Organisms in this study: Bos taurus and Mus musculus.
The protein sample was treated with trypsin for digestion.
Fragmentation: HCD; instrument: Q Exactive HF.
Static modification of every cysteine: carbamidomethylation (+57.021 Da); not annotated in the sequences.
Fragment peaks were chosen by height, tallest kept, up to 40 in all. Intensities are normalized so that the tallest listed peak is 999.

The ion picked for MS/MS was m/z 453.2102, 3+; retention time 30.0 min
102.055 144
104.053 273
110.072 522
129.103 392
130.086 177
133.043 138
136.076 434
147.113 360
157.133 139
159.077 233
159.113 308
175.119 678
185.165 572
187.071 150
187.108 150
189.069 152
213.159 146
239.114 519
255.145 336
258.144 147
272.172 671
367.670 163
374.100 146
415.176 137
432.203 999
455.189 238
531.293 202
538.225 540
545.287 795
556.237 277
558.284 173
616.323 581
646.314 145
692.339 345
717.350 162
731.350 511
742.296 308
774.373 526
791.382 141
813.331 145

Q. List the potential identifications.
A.
1) HTSETADALCPR	confident

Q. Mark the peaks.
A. y3 at 432.203 | y4 at 545.287 | y1 at 175.119 | y2 at 272.172 | y5 at 616.323 | b5-H2O at 538.225 | imm(H) at 110.072 | b2 at 239.114 | y6 at 731.350 | y2-NH3 at 255.145 | b7 at 742.296 | b5 at 556.237 | b4 at 455.189 | int AD-CO at 159.077 | int AD at 187.071 | b8 at 813.331 | imm(E) at 102.055 | imm(C(cam)) at 133.043 | y3-NH3 at 415.176

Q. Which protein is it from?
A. Isoleucine--tRNA ligase, mitochondrial (Iars2, Q8BIJ6, Mus musculus), residues 993 to 1004.

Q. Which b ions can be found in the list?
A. b2, b4, b5, b7 and b8.

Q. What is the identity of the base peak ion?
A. The signal at m/z 432.203 corresponds to y3, namely the last 3 residues (CPR), charge 1+.